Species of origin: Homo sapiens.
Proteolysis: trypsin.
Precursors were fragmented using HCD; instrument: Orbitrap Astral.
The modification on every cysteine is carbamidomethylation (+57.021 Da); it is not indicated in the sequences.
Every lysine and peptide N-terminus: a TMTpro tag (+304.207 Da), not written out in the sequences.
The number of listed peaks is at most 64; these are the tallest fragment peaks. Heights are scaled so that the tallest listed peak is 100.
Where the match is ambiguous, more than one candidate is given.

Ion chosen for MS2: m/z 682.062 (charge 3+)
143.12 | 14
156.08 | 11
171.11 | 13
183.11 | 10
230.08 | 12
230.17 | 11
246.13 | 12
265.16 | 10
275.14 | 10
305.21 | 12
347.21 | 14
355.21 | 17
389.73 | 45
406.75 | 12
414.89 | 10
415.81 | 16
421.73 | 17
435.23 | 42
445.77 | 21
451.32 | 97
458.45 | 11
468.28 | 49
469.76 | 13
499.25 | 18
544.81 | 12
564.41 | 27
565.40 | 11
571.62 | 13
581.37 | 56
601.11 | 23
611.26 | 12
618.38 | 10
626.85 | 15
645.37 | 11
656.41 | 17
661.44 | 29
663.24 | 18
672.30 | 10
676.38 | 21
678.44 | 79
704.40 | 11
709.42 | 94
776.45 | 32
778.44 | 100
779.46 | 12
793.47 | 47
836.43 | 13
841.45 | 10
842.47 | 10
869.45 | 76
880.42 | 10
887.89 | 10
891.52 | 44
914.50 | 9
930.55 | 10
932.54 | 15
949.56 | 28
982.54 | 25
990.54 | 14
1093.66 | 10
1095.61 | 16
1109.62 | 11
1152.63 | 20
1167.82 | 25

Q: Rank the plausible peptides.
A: YLQCILGVDNIK
Estimated confidence: confident

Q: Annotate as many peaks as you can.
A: 171.11 (LG internal), 230.08 (DN internal), 305.21 (cleaved tag), 451.32 (y1+), 468.28 (b1+), 564.41 (y2+), 581.37 (b2+), 676.38 (parent-NH3+++), 678.44 (y3+), 709.42 (b3+), 776.45 (y4-NH3+), 793.47 (y4+), 841.45 (a4+), 869.45 (b4+), 932.54 (y6-NH3+), 949.56 (y6+), 982.54 (b5+), 1095.61 (b6+), 1152.63 (b7+)

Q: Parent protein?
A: Asparaginyl-tRNA synthetase (NARS2, Q96I59), residues 452 to 463.

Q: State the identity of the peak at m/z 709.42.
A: The ion b3+ gives the peak at m/z 709.42; it corresponds to the first 3 residues (YLQ), charge 1+.

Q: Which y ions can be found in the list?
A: y1, y2, y3, y4 and y6.